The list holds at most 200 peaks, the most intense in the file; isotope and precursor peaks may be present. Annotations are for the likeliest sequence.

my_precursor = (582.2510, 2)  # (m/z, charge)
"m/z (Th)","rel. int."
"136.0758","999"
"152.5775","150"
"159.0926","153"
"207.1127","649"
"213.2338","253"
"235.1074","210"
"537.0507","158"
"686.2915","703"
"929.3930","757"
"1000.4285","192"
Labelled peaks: {"136.0758": "imm. Y", "159.0926": "imm. W", "207.1127": "a(2)+", "235.1074": "b(2)+", "686.2915": "y(5)+", "929.3930": "y(7)+", "1000.4285": "y(8)+"}
Plausible peptides:
#1 YAGWSTC[+57.0215]YR [0.90]
PTMs: carbamidomethylation on C7
Chemical formula: C52H70N14O15S
Calculated mass: 1162.4866 Da
Intensity explained: 87%
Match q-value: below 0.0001

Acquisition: Organism of origin: Microbacterium sp. Experimental condition: strain: Viu2A. The proteins underwent trypsin digestion. Instrument = Q Exactive HF.